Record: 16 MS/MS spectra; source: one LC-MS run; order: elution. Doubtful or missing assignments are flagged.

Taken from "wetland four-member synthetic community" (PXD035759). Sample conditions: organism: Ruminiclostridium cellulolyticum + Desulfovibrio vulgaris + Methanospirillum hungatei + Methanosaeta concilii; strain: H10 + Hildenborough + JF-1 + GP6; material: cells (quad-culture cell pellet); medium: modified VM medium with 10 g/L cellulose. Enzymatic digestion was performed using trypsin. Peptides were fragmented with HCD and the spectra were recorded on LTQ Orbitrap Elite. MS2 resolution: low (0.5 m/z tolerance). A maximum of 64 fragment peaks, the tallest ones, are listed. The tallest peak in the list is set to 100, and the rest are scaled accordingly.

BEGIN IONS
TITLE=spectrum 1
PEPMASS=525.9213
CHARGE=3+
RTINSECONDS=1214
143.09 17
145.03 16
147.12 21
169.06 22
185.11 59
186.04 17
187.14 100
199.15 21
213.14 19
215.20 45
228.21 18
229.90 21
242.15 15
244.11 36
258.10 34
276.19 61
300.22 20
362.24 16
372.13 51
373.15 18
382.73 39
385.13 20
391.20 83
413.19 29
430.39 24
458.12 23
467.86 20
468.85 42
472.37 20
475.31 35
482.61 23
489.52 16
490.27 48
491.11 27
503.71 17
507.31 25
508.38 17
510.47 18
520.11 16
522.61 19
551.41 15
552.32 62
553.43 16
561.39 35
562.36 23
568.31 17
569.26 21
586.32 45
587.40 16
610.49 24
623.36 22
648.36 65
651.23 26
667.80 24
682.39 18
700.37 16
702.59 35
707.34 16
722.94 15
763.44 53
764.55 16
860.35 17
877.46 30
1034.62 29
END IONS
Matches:
#1 TINEQLNDSAVN(+0.98)EK (prob. 0.99)
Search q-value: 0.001
Neutral mass: 1574.742 Da
Explained peaks: 147.12 [y1]; 187.14 [a2]; 215.20 [b2]; 276.19 [y2]; 391.20 [y3]; 490.27 [y4]; 520.11 [precursor-H2O+++]; 561.39 [y5]; 568.31 [b5-H2O]; 569.26 [b5-NH3]; 586.32 [b5]; 587.40 [b5 isotope]; 648.36 [y6]; 682.39 [b6-NH3]; 763.44 [y7]; 764.55 [y7 isotope]; 877.46 [y8]

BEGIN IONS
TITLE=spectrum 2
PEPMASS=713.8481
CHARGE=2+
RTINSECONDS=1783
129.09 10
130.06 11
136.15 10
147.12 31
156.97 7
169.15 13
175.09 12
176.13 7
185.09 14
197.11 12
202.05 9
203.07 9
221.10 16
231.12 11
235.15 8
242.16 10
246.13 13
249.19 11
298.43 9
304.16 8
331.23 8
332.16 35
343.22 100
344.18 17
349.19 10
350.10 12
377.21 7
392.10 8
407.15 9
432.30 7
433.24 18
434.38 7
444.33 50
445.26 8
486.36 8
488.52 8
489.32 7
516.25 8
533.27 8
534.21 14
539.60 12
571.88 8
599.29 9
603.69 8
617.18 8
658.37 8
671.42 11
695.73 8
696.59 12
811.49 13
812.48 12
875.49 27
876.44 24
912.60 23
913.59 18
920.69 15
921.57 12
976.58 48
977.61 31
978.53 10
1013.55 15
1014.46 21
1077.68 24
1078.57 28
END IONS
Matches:
#1 N(+0.98)SFTTGM(+15.99)NITPVK (prob. 0.55)
#2 NSFTTGM(+15.99)N(+0.98)ITPVK (prob. 0.35)
The peaks do not settle the modification site.
Neutral mass: 1425.682 Da
Explained peaks, assuming the first: 129.09 [y1-H2O]; 147.12 [y1]; 175.09 [a2]; 185.09 [b2-H2O]; 203.07 [b2]; 246.13 [y2]; 332.16 [b3-H2O]; 343.22 [y3]; 350.10 [b3]; 433.24 [b4-H2O]; 434.38 [b4-H2O isotope]; 444.33 [y4]; 445.26 [y4 isotope]; 534.21 [b5-H2O]; 539.60 [y10++]; 671.42 [y6]; 875.49 [y8]; 976.58 [y9]; 977.61 [y9 isotope]; 1077.68 [y10]

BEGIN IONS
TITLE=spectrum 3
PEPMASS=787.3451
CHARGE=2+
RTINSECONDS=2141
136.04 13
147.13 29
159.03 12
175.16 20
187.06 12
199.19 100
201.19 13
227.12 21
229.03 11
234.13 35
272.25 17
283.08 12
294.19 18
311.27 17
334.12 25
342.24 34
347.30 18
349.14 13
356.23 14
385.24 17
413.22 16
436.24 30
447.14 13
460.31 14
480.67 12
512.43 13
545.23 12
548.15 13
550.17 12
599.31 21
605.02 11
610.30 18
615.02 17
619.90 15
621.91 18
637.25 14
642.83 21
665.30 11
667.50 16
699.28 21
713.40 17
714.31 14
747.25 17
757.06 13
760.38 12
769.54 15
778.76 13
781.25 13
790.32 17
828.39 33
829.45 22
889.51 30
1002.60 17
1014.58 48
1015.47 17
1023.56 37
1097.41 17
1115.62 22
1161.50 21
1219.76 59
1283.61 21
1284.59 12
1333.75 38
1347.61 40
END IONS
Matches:
#1 LLDAM(+15.99)WNN(+0.98)YSDSK (prob. 0.50)
#2 LLDAM(+15.99)WN(+0.98)NYSDSK (prob. 0.50)
The peaks do not settle the modification site.
Neutral mass: 1572.676 Da
Explained peaks, assuming the first: 136.04 [immonium Y]; 147.13 [y1]; 159.03 [immonium W]; 199.19 [a2]; 227.12 [b2]; 234.13 [y2]; 342.24 [b3]; 349.14 [y3]; 385.24 [a4]; 413.22 [b4]; 436.24 [y4]; 599.31 [y5]; 714.31 [y6]; 828.39 [y7]; 829.45 [y7 isotope]; 1014.58 [y8]; 1015.47 [y8 isotope]; 1161.50 [y9]; 1347.61 [y11]

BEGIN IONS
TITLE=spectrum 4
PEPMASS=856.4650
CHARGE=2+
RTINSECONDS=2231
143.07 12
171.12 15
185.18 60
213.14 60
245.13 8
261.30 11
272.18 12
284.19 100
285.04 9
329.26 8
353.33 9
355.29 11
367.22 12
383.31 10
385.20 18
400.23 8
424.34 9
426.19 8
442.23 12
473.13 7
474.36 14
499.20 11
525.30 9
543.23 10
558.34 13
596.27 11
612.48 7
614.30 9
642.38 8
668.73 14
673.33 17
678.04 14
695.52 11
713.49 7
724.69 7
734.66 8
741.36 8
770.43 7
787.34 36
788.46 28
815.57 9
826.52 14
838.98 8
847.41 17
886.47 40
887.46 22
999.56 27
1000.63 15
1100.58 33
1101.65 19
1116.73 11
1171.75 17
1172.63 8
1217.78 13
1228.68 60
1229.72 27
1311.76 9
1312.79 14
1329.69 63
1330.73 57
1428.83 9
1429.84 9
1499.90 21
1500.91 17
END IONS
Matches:
#1 VIAVTGATLVNDDS(-18.01)LNK (prob. 0.40)
#2 VIAVTGATLVNDD(-18.01)SLNK (prob. 0.40)
#3 VIAVTGATLVND(-18.01)DSLNK (prob. 0.05)
The peaks do not settle the modification site.
Neutral mass: 1710.915 Da
Explained peaks, assuming the first: 185.18 [a2]; 213.14 [b2]; 261.30 [y2]; 284.19 [b3]; 355.29 [a4]; 383.31 [b4]; 426.19 [y4-NH3]; 558.34 [y5]; 612.48 [b7]; 673.33 [y6]; 695.52 [b8-H2O]; 713.49 [b8]; 770.43 [y7-NH3]; 787.34 [y7]; 826.52 [b9]; 847.41 [precursor-H2O++]; 886.47 [y8]; 887.46 [y8 isotope]; 999.56 [y9]; 1000.63 [y9 isotope]; 1100.58 [y10]; 1101.65 [y10 isotope]; 1171.75 [y11]; 1172.63 [y11 isotope]; 1228.68 [y12]; 1229.72 [y12 isotope]; 1311.76 [y13-H2O]; 1329.69 [y13]; 1330.73 [y13 isotope]; 1428.83 [y14]; 1429.84 [y14 isotope]; 1499.90 [y15]; 1500.91 [y15 isotope]

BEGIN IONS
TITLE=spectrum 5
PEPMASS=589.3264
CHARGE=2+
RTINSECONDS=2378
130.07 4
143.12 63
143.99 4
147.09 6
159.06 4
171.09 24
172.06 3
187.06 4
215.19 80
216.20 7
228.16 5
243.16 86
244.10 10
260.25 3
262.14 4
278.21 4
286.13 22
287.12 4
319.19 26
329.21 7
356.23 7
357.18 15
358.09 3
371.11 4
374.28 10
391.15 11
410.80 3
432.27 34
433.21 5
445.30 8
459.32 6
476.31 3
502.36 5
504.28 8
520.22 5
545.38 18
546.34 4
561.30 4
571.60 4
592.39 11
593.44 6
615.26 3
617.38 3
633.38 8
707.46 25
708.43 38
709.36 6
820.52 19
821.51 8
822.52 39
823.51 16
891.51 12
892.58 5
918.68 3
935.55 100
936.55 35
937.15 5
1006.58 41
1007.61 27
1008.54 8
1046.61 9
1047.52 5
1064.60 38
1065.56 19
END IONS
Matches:
#1 IQ(+0.98)LNYIIGDK (prob. 0.99)
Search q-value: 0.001
Neutral mass: 1176.638 Da
Explained peaks: 130.07 [y1-NH3]; 147.09 [y1]; 215.19 [a2]; 243.16 [b2]; 262.14 [y2]; 319.19 [y3]; 356.23 [b3]; 432.27 [y4]; 433.21 [y4 isotope]; 545.38 [y5]; 546.34 [y5 isotope]; 615.26 [b5-H2O]; 633.38 [b5]; 708.43 [y6]; 709.36 [y6 isotope]; 822.52 [y7]; 823.51 [y7 isotope]; 935.55 [y8]; 936.55 [y8 isotope]; 1046.61 [y9-H2O]; 1064.60 [y9]; 1065.56 [y9 isotope]

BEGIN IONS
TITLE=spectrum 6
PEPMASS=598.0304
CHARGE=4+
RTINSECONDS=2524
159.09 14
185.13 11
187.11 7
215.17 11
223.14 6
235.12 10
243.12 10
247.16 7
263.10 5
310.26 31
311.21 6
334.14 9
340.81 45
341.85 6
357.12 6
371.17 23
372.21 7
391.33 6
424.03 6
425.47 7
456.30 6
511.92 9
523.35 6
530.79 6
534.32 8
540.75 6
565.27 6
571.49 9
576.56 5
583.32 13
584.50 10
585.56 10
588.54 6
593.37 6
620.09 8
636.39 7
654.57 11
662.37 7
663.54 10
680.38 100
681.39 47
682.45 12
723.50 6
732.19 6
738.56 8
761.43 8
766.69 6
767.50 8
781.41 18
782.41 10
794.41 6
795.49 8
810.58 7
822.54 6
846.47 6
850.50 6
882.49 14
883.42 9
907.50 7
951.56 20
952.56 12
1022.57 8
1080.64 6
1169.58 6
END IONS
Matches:
#1 ASGDNVHIIDFSSYTTPGTDYK picked at isotope +1 (prob. 0.99)
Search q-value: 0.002
Neutral mass: 2388.092 Da (M+1 peak)
Explained peaks: 159.09 [b2]; 310.26 [y2]; 340.81 [y6++]; 391.33 [y7++]; 511.92 [b10++]; 523.35 [y9++]; 565.27 [y5-H2O]; 583.32 [y5]; 585.56 [b11++]; 620.09 [b12-H2O++]; 662.37 [y6-H2O]; 663.54 [b13-H2O++]; 680.38 [y6]; 781.41 [y7]; 782.41 [y7 isotope]; 794.41 [b8]; 795.49 [b15-H2O++]; 882.49 [y8]; 883.42 [y8 isotope]; 907.50 [b9]; 1022.57 [b10]; 1169.58 [b11]

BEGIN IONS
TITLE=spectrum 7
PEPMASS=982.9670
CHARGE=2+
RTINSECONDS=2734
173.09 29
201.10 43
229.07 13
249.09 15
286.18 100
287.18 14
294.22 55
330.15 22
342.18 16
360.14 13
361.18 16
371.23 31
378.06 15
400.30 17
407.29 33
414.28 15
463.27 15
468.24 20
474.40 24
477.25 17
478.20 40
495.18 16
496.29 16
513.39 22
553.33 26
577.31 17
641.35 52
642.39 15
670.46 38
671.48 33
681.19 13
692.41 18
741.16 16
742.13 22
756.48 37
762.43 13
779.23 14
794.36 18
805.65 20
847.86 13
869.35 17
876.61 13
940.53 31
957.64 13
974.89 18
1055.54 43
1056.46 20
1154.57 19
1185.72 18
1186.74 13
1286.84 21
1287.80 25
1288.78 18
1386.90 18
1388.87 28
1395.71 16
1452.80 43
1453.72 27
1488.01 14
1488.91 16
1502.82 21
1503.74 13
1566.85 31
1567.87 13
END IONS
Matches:
#1 LGDLNGD(-18.01)GSVDALDYAIM(+15.99)K (prob. 0.45)
#2 LGDLNGDGS(-18.01)VDALDYAIM(+15.99)K (prob. 0.40)
The peaks do not settle the modification site.
Neutral mass: 1963.919 Da
Explained peaks, assuming the first: 286.18 [b3]; 294.22 [y2]; 371.23 [a4]; 407.29 [y3]; 478.20 [y4]; 496.29 [b5-NH3]; 513.39 [b5]; 553.33 [b6-NH3]; 641.35 [y5]; 642.39 [y5 isotope]; 756.48 [y6]; 794.36 [b9-NH3]; 869.35 [y7]; 940.53 [y8]; 1055.54 [y9]; 1056.46 [y9 isotope]; 1154.57 [y10]; 1395.71 [y13]; 1452.80 [y14]; 1453.72 [y14 isotope]; 1566.85 [y15]; 1567.87 [y15 isotope]

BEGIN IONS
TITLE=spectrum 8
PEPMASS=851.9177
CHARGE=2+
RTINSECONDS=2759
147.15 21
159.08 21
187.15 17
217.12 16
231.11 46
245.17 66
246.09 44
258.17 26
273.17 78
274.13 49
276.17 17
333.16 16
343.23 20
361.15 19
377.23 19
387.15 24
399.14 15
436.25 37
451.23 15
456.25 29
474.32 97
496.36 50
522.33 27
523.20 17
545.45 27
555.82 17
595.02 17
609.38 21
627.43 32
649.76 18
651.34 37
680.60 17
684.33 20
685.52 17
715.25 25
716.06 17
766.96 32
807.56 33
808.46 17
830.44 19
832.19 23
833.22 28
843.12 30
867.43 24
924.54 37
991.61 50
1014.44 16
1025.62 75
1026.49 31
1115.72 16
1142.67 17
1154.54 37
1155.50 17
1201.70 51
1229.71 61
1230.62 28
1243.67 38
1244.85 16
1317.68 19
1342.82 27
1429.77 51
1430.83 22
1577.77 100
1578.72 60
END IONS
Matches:
#1 SWSVTEQYLIPTEK + a sodium ion in place of a proton (+21.982 Da) (site open) (prob. 0.90)
Neutral mass: 1701.821 Da
Explained peaks: 147.15 [y1]; 159.08 [immonium W]; 258.17 [y2-H2O]; 276.17 [y2]; 333.16 [a3]; 343.23 [b3-H2O]; 361.15 [b3]; 377.23 [y3]; 456.25 [y4-H2O]; 474.32 [y4]; 496.36 [y8++]; 684.33 [a6]; 843.12 [precursor-H2O++]; 991.61 [y8]; 1142.67 [y9]; 1229.71 [b10]; 1230.62 [b10 isotope]; 1243.67 [y10]; 1244.85 [y10 isotope]; 1342.82 [y11]; 1429.77 [y12]; 1430.83 [y12 isotope]

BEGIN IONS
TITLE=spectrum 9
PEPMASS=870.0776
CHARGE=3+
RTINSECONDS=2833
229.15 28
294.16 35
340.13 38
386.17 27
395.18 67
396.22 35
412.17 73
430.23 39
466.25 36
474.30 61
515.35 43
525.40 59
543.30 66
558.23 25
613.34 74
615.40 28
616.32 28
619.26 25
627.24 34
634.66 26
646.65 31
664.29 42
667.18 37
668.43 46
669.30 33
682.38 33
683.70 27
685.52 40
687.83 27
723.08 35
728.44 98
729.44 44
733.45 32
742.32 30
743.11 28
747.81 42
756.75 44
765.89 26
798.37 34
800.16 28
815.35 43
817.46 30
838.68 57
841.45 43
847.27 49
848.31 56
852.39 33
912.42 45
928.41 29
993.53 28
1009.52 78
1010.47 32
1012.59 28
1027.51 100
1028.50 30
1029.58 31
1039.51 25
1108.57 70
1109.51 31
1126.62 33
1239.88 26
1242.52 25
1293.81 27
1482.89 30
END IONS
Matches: no peptide assigned
Neutral mass: 2607.211 Da

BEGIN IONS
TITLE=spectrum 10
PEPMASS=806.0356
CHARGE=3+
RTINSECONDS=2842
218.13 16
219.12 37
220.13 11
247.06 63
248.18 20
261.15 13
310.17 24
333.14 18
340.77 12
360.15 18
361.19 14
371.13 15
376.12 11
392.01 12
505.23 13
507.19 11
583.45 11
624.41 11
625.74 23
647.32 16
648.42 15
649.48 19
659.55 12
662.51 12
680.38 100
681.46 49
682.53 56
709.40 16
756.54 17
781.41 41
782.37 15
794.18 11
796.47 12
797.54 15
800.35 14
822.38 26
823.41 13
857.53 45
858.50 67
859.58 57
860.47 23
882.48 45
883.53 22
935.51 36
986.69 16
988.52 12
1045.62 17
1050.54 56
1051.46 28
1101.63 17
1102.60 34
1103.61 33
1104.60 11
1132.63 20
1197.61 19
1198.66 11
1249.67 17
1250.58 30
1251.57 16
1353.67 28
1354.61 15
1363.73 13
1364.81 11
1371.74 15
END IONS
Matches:
#1 (+27.99)-ASGDNVHIIDFSSYTTPGTDYK (prob. 0.35)
Neutral mass: 2415.085 Da
Explained peaks: 310.17 [y2]; 340.77 [y6++]; 583.45 [y5]; 680.38 [y6]; 681.46 [y6 isotope]; 709.40 [b7]; 781.41 [y7]; 782.37 [y7 isotope]; 800.35 [precursor-H2O+++]; 822.38 [b8]; 823.41 [b8 isotope]; 882.48 [y8]; 883.53 [y8 isotope]; 935.51 [b9]; 1045.62 [y9]; 1050.54 [b10]; 1051.46 [b10 isotope]; 1132.63 [y10]; 1197.61 [b11]; 1198.66 [b11 isotope]; 1353.67 [b13-H2O]; 1354.61 [b13-H2O isotope]; 1371.74 [b13]

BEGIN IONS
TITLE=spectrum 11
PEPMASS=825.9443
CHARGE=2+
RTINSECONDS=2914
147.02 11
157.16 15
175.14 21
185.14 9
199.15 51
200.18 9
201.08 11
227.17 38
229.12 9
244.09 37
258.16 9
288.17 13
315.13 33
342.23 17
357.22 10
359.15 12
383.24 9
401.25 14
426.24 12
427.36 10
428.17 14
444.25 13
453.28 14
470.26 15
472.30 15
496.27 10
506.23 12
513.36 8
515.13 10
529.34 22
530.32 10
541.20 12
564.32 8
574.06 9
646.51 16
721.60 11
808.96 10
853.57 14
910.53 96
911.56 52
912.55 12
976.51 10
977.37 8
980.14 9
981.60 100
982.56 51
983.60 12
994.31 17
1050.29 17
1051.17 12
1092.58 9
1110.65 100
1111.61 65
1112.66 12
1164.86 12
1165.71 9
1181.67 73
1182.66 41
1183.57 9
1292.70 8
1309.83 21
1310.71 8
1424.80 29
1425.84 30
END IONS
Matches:
#1 LLDQAEAGD(-18.01)NIGALLR (prob. 0.85)
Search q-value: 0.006
Neutral mass: 1649.874 Da
Explained peaks: 157.16 [y1-H2O]; 175.14 [y1]; 199.15 [a2]; 227.17 [b2]; 288.17 [y2]; 342.23 [b3]; 383.24 [y3-H2O]; 401.25 [y3]; 453.28 [b4-NH3]; 470.26 [b4]; 472.30 [y4]; 513.36 [a5]; 529.34 [y5]; 530.32 [y5 isotope]; 541.20 [b5]; 853.57 [y8]; 910.53 [y9]; 911.56 [y9 isotope]; 981.60 [y10]; 982.56 [y10 isotope]; 1092.58 [y11-H2O]; 1110.65 [y11]; 1111.61 [y11 isotope]; 1181.67 [y12]; 1182.66 [y12 isotope]; 1292.70 [y13-NH3]; 1309.83 [y13]; 1310.71 [y13 isotope]; 1424.80 [y14]; 1425.84 [y14 isotope]

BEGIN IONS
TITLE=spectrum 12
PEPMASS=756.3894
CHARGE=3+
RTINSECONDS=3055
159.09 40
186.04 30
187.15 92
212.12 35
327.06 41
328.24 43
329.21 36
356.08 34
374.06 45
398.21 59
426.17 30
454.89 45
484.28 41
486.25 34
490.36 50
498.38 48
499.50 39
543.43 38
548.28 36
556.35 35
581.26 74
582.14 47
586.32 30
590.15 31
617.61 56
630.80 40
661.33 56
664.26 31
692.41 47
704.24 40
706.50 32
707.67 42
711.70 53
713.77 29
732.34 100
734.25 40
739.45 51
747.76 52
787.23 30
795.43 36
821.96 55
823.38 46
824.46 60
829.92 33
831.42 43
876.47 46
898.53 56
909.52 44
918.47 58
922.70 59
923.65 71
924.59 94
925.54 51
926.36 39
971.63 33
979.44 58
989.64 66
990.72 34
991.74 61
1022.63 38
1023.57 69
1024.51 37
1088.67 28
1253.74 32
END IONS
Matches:
#1 LANEAGE(-18.01)QIALSVASVALNDDGK (prob. 0.75)
#2 LANE(-18.01)AGEQIALSVASVALNDDGK (prob. 0.05)
#3 LANEAGEQIALS(-18.01)VASVALNDDGK (prob. 0.05)
The peaks do not settle the modification site.
Neutral mass: 2266.146 Da
Explained peaks, assuming the first: 548.28 [y5]; 556.35 [b6]; 661.33 [y6]; 732.34 [y7]; 795.43 [b8]; 831.42 [y8]; 918.47 [y9]; 979.44 [b10]; 989.64 [y10]; 990.72 [y10 isotope]; 1088.67 [y11]

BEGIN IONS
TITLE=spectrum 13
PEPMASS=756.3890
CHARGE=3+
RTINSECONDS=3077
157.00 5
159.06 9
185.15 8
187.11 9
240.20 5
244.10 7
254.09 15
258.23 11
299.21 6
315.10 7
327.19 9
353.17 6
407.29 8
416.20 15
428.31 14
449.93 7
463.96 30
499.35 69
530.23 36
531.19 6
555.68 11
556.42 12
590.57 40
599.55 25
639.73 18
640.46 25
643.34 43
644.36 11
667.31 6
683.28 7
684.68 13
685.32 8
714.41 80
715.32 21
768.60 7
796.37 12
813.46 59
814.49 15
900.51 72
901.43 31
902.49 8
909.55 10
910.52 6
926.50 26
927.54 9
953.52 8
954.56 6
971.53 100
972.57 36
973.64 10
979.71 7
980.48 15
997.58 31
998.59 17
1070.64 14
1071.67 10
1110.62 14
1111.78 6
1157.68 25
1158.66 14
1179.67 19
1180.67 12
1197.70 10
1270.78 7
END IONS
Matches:
#1 LANEAGEQIALSVASVALNDD(-18.01)GK (prob. 0.45)
#2 LANEAGEQIALSVASVALND(-18.01)DGK (prob. 0.40)
The peaks do not settle the modification site.
Neutral mass: 2266.145 Da
Explained peaks, assuming the first: 185.15 [b2]; 187.11 [y2-NH3]; 299.21 [b3]; 407.29 [y8++ or b8++]; 416.20 [y4]; 428.31 [b4]; 463.96 [b9++]; 499.35 [b5]; 530.23 [y5]; 531.19 [y5 isotope]; 590.57 [b12-H2O++]; 599.55 [b12++]; 643.34 [y6]; 644.36 [y6 isotope]; 667.31 [b7-H2O]; 684.68 [b14++]; 685.32 [b7]; 714.41 [y7]; 715.32 [y7 isotope]; 768.60 [b16-H2O++]; 796.37 [b8-NH3 or y8-NH3]; 813.46 [y8 or b8]; 900.51 [y9]; 901.43 [y9 isotope]; 909.55 [b9-NH3]; 910.52 [b9-NH3 isotope]; 926.50 [b9]; 927.54 [b9 isotope]; 953.52 [y10-H2O]; 971.53 [y10]; 972.57 [y10 isotope]; 980.48 [b10-NH3]; 997.58 [b10]; 998.59 [b10 isotope]; 1070.64 [y11]; 1071.67 [y11 isotope]; 1110.62 [b11]; 1111.78 [b11 isotope]; 1157.68 [y12]; 1158.66 [y12 isotope]; 1179.67 [b12-H2O]; 1180.67 [b12-H2O isotope]; 1197.70 [b12]; 1270.78 [y13]

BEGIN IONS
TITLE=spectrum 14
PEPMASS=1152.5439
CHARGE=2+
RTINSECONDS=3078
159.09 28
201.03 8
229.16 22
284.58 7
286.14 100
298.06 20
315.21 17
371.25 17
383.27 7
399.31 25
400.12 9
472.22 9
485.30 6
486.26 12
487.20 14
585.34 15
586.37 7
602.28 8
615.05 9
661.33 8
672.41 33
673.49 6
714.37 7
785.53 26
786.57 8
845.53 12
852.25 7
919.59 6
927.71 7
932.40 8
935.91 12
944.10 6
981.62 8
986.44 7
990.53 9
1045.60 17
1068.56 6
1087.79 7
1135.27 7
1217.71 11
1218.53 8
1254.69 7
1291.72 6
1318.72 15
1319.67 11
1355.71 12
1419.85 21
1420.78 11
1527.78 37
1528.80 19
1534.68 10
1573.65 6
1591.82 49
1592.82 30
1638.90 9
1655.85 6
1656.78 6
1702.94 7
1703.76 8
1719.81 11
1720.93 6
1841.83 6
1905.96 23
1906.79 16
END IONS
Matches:
#1 DLGIWQGDTTGDLM(+15.99)LGEDLT(-18.01)R (prob. 0.65)
#2 DLGIWQGDTTGDLM(+15.99)LGED(-18.01)LTR (prob. 0.15)
The peaks do not settle the modification site.
Neutral mass: 2303.073 Da
Explained peaks, assuming the first: 159.09 [immonium W]; 229.16 [b2]; 286.14 [b3]; 371.25 [y3]; 399.31 [b4]; 400.12 [b4 isotope]; 486.26 [y4]; 585.34 [b5]; 586.37 [b5 isotope]; 672.41 [y6]; 673.49 [y6 isotope]; 785.53 [y7]; 786.57 [y7 isotope]; 932.40 [y8]; 986.44 [b9]; 1045.60 [y9]; 1217.71 [y11]; 1218.53 [y11 isotope]; 1318.72 [y12]; 1319.67 [y12 isotope]; 1355.71 [b13-NH3]; 1419.85 [y13]; 1420.78 [y13 isotope]; 1534.68 [y14]; 1573.65 [y15-H2O]; 1591.82 [y15]; 1592.82 [y15 isotope]; 1702.94 [y16-NH3]; 1703.76 [y16-NH3 isotope]; 1719.81 [y16]; 1720.93 [y16 isotope]; 1905.96 [y17]; 1906.79 [y17 isotope]

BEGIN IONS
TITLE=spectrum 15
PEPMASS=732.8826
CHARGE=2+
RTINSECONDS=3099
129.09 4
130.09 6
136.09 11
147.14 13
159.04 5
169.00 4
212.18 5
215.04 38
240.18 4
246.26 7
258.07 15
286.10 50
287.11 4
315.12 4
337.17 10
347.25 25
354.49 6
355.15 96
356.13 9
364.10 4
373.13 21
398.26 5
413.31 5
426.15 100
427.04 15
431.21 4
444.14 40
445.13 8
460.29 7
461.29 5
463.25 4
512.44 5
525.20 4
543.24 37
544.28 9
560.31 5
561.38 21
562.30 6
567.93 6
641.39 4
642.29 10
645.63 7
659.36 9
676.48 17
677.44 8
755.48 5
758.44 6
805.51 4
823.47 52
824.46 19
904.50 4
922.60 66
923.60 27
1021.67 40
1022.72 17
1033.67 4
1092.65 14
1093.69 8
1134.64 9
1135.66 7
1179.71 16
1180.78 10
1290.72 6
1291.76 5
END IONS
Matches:
#1 (+27.99)-DAASAVVFDTLTVK (prob. 0.85)
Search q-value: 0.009
Neutral mass: 1463.751 Da
Explained peaks: 129.09 [y1-H2O]; 130.09 [y1-NH3]; 147.14 [y1]; 215.04 [b2]; 246.26 [y2]; 258.07 [a3]; 286.10 [b3]; 347.25 [y3]; 355.15 [b4-H2O]; 356.13 [b4-H2O isotope]; 373.13 [b4]; 426.15 [b5-H2O]; 427.04 [b5-H2O isotope]; 444.14 [b5]; 445.13 [b5 isotope]; 460.29 [y4]; 525.20 [b6-H2O]; 543.24 [b6]; 544.28 [b6 isotope]; 561.38 [y5]; 562.30 [y5 isotope]; 642.29 [b7]; 659.36 [y6-NH3]; 676.48 [y6]; 677.44 [y6 isotope]; 805.51 [y7-H2O]; 823.47 [y7]; 824.46 [y7 isotope]; 922.60 [y8]; 923.60 [y8 isotope]; 1021.67 [y9]; 1022.72 [y9 isotope]; 1092.65 [y10]; 1093.69 [y10 isotope]; 1179.71 [y11]; 1180.78 [y11 isotope]; 1290.72 [a13]

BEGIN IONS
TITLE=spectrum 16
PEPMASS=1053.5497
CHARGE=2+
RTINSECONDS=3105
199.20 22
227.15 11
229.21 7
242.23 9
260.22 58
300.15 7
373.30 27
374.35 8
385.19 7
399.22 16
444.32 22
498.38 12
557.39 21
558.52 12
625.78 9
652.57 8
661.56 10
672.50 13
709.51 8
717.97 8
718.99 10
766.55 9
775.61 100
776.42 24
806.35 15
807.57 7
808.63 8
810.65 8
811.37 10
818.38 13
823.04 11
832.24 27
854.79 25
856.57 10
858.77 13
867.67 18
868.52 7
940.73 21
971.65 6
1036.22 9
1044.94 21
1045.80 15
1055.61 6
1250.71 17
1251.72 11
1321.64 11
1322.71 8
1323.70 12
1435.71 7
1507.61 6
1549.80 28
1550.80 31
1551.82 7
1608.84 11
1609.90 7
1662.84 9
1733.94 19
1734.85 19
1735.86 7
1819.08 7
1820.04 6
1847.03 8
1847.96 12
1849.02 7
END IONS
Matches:
#1 LLGDVNGDETVDAIDLAILK with a sodium ion in place of a proton (+21.982 Da); the site is not settled (prob. 0.90)
Neutral mass: 2105.085 Da
Explained peaks: 199.20 [a2]; 227.15 [b2]; 242.23 [y2-H2O]; 260.22 [y2]; 373.30 [y3]; 374.35 [y3 isotope]; 399.22 [b4]; 444.32 [y4]; 498.38 [b5]; 557.39 [y5]; 672.50 [y6]; 806.35 [b8]; 854.79 [y16++]; 856.57 [y8]; 940.73 [y18++]; 971.65 [y9]; 1250.71 [b12]; 1251.72 [b12 isotope]; 1321.64 [b13]; 1322.71 [b13 isotope]; 1549.80 [b15]; 1550.80 [b15 isotope]; 1608.84 [y15]; 1609.90 [y15 isotope]; 1662.84 [b16]; 1733.94 [b17]; 1734.85 [b17 isotope]; 1847.03 [b18]